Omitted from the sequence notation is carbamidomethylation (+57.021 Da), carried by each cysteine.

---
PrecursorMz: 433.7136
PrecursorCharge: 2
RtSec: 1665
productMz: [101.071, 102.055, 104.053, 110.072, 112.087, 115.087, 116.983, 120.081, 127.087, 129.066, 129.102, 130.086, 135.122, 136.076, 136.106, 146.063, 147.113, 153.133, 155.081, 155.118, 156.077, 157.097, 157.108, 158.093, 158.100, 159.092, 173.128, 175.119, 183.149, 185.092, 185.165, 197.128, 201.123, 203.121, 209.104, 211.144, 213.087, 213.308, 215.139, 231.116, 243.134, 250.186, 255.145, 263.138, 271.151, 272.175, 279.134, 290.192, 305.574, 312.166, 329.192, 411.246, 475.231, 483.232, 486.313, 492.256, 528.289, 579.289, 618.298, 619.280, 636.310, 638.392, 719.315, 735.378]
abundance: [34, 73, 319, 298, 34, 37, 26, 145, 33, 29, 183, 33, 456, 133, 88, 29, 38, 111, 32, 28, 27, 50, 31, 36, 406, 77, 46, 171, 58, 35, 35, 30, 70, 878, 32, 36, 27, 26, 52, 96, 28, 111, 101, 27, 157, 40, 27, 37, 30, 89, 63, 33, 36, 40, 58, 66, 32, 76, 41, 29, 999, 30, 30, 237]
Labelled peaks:
mz,ion
175.119,y1
272.175,y2
329.192,y3
492.256,y4
579.289,y5
636.310,y6
735.378,y7
231.116,b2
157.108,y1-H2O
158.093,y1-NH3
255.145,y2-NH3
312.166,y3-NH3
475.231,y4-NH3
618.298,y6-H2O
619.280,y6-NH3
203.121,a2
127.087,internal GP-CO
129.102,internal VG-CO
155.081,internal GP
157.097,internal VG
104.053,imm M
112.087,imm R-NH3
136.076,imm Y
Proposed sequence: MVGSYGPR [secure]
Modified residues: none
Formula: C37H59N11O11S
Intensity explained: 56%
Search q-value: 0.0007
Peptide ends: one end was not made by the enzyme
Stretches of unproven order: none

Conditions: In terms of species, the sample is from Mus musculus. Sample conditions: treatment: pulsed SILAC heavy lysine diet. The protease used was trypsin. MS/MS fragmentation: HCD.